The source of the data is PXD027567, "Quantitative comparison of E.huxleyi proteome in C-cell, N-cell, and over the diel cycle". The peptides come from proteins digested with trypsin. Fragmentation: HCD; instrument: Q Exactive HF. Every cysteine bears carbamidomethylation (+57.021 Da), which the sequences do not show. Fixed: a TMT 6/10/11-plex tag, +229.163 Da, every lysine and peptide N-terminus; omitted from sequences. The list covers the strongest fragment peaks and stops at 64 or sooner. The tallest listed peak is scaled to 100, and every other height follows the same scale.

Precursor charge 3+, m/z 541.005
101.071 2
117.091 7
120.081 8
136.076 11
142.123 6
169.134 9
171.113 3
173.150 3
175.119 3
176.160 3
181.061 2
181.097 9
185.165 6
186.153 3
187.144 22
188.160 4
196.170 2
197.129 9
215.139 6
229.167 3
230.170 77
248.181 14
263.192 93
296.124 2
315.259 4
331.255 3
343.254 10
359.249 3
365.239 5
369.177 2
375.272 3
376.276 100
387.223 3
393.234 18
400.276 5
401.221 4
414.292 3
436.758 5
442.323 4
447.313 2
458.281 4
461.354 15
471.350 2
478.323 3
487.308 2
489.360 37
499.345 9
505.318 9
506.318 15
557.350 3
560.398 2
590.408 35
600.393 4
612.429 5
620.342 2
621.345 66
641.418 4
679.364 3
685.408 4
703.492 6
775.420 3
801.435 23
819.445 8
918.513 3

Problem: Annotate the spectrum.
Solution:
* 376.276 = y1 +K
* 489.360 = y2 +I
* 590.408 = y3 +T
* 703.492 = y4 +I
* 393.234 = b1 +Y
* 506.318 = b2 +I
* 621.345 = b3 +D
* 819.445 = b5 +PT
* 918.513 = b6 +V
* 359.249 = y1-NH3
* 471.350 = y2-H2O
* 801.435 = b5-H2O
* 365.239 = a1
* 478.323 = a2
* 187.144 = IT-CO internal
* 197.129 = IT-H2O internal
* 215.139 = IT internal
* 136.076 = imm. Y
* 230.170 = intact tag

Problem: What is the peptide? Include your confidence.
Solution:
1. YIDPTVITIK	99%

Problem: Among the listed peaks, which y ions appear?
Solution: y1, y2, y3 and y4.

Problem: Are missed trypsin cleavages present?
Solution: No.

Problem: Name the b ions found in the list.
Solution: b1, b2, b3, b5 and b6.

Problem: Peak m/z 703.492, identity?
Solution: The annotation at m/z 703.492 is y4, which stands for the last 4 residues (ITIK), charge 1+.